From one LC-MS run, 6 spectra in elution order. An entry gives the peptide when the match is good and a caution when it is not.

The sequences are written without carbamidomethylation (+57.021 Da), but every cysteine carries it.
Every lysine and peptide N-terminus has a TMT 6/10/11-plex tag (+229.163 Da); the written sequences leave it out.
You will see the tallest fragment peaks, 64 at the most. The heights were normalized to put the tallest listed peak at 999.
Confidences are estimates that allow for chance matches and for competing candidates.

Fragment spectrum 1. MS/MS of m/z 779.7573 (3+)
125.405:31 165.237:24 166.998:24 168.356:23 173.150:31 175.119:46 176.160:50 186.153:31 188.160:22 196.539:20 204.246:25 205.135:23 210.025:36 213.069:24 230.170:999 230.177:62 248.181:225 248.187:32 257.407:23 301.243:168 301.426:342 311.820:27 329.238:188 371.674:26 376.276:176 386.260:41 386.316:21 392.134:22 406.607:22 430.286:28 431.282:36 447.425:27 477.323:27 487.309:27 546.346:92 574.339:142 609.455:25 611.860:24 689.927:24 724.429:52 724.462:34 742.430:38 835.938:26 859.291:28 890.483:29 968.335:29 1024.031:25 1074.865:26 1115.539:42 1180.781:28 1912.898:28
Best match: VTGSPAEEDEEETKK selected as M+1
Match probability: 98%
Alternative assignments: none
Assigned peaks:
230.170	intact tag
301.243	a1
329.238	b1
376.276	y1
430.286	b2
487.309	b3
546.346	a4
574.339	b4
742.430	b6
1115.539	b9

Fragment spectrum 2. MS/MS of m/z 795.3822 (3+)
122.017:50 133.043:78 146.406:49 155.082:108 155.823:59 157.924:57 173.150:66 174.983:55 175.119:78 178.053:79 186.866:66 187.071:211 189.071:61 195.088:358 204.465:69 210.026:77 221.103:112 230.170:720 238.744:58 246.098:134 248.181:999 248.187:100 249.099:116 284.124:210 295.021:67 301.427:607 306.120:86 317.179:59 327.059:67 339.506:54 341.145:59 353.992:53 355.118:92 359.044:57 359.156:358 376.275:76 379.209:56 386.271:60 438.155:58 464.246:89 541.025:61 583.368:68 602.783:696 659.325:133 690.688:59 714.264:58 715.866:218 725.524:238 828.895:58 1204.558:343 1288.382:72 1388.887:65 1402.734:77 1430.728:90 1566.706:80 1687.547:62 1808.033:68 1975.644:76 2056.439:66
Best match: RAGSQECADILIQHGCPGEG
Match probability: 90%
Alternative assignments: none
Assigned peaks:
133.043	immonium C(cam)
187.071	y2-H2O
230.170	intact tag
284.124	int(PGE)
341.145	y4-H2O
355.118	int(HGC)
359.156	y4
379.209	int(IQH)
386.271	b1
602.783	b9++
659.325	b10++
715.866	b11++
1204.558	b9
1402.734	a11
1430.728	b11

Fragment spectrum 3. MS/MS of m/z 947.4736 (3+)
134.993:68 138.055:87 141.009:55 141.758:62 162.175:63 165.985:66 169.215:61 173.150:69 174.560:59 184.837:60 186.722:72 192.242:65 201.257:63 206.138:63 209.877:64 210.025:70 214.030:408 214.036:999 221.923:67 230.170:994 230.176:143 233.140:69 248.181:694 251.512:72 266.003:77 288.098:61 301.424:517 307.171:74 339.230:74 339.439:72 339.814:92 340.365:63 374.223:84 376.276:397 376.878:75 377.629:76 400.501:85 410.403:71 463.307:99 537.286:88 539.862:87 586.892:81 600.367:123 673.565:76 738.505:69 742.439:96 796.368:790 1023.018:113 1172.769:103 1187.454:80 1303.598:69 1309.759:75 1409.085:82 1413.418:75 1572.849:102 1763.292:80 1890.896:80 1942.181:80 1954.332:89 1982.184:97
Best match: GSYGSDPEEEEYRQQLAAHSK selected as M+1
Match probability: 85%
Alternative assignments: none
Assigned peaks:
230.170	intact tag
374.223	b2
376.276	y1
463.307	y2
537.286	b3
600.367	y3
742.439	y5
796.368	b6

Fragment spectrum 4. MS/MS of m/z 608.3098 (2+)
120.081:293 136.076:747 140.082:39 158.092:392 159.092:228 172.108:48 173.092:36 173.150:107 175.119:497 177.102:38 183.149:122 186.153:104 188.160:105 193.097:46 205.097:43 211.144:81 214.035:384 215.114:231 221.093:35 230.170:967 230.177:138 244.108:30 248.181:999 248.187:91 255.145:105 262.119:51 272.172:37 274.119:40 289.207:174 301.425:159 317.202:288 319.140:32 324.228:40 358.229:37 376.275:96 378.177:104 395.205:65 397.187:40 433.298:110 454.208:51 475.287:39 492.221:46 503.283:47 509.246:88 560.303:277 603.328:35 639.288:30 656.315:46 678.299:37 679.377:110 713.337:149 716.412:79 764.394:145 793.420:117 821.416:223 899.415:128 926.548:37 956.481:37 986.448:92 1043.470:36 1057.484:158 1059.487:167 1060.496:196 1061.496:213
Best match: SWGFGGYGR
Match probability: 99%
Alternative assignments: none
Assigned peaks:
120.081	immonium F
136.076	immonium Y
158.092	y1-NH3
159.092	immonium W
175.119	y1
177.102	int(GF-CO)
193.097	int(GY-CO)
205.097	int(GF)
215.114	y2-NH3
221.093	int(GY)
230.170	intact tag
244.108	int(WG)
262.119	int(GFG)
289.207	a1
317.202	b1
319.140	int(GFGG)
378.177	y3-NH3
395.205	y3
475.287	a2
492.221	y5-NH3
503.283	b2
509.246	y5
560.303	b3
639.288	y6-NH3
656.315	y6
713.337	y7
764.394	b5
793.420	a6
821.416	b6
899.415	y8

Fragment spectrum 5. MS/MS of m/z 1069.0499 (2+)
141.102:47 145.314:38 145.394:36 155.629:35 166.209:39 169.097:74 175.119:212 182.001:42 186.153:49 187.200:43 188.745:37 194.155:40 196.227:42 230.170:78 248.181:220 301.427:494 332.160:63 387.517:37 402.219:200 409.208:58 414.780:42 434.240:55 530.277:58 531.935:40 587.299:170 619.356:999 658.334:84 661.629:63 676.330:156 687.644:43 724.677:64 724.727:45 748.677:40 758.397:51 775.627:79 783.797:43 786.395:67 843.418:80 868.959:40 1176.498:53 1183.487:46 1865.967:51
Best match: GDQGAQGPP[Oxidation]GPPVDPAYLR
Match probability: 35%
Alternative assignments: none
Assigned peaks:
141.102	int(PA-CO)
169.097	int(PA)
175.119	y1
230.170	intact tag
332.160	int(PAY)
402.219	b2
409.208	int(PPVD)
434.240	y3-NH3
530.277	b3
587.299	b4
619.356	y5
658.334	b5
758.397	a6
786.395	b6
843.418	b7

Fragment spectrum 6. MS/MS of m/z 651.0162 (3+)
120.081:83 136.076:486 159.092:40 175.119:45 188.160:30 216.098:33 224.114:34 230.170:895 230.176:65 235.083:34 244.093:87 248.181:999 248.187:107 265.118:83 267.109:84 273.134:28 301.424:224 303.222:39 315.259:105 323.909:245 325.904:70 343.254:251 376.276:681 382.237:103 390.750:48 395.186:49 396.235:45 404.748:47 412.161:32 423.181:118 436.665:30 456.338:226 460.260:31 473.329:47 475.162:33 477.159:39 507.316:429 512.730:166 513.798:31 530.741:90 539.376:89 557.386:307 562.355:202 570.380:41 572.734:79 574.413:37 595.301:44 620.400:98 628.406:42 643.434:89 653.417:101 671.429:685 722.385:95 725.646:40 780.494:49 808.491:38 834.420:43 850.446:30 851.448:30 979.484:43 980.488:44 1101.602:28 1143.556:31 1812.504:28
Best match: LLTNHYEQCWK selected as M+1
Match probability: 99%
Alternative assignments: none
Assigned peaks:
136.076	immonium Y
159.092	immonium W
216.098	int(TN)
230.170	intact tag
315.259	a1
343.254	b1
376.276	y1
396.235	b5-NH3++
404.748	b5++
456.338	b2
539.376	b3-H2O
557.386	b3
562.355	y2
643.434	a4
653.417	b4-H2O
671.429	b4
722.385	y3
780.494	a5
808.491	b5
850.446	y4
851.448	y4 iso1
979.484	y5
980.488	y5 iso1

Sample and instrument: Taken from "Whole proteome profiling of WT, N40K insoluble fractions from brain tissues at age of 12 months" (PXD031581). The sample was sourced from Mus musculus. The proteins had been digested by trypsin. MS2 spectra: HCD, acquired on Q Exactive HF.